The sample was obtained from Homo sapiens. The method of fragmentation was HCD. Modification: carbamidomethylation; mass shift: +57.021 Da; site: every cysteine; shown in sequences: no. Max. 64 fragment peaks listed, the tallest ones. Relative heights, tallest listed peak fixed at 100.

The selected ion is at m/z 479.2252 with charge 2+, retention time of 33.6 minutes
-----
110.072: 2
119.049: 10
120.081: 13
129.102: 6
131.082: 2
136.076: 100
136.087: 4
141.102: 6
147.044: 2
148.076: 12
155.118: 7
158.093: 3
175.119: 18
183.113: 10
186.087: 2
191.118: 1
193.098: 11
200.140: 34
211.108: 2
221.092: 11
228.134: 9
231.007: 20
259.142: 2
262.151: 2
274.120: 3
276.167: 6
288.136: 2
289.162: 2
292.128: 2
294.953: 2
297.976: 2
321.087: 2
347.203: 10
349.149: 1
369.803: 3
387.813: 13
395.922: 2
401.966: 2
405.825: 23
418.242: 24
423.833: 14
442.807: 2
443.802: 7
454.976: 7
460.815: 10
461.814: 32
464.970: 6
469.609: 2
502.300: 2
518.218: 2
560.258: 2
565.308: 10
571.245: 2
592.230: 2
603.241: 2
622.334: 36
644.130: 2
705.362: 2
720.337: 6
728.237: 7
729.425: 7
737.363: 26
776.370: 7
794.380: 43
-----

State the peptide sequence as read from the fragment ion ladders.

A precursor at m/z 479.2252 with charge 2+ means a neutral mass of 956.436 Da.

y ions: C-terminus first, starting mass water plus a proton (19.018):
y1 175.119: +156.101 = R
y2 276.167: +101.048 = T
y3 347.203: +71.036 = A
y4 418.242: +71.039 = A
y5 565.308: +147.066 = F
y6 622.334: +57.026 = G
y7 737.363: +115.029 = maybe D
y8 794.380: +57.017 = G
Last y ion to whole peptide (MH+): 163.06 = Y

Reading, N- to C-terminus: YG[gap 115.029]GFAATR (unresolved stretches are given as masses).

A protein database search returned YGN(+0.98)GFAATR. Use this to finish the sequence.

Gap 115.029 -> N(+0.98) (115.027)
Total: 956.435 Da calculated, 956.436 Da from the precursor.

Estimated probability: 99%
Assignments: imm F (120.081); imm Y (136.076); y1-NH3 (158.093); y1 (175.119); a2 (193.098); b2 (221.092); y2-NH3 (259.142); y2 (276.167); y3 (347.203); y4 (418.242); y5 (565.308); y6 (622.334); y7-NH3 (720.337); y7 (737.363); y8-H2O (776.370); y8 (794.380)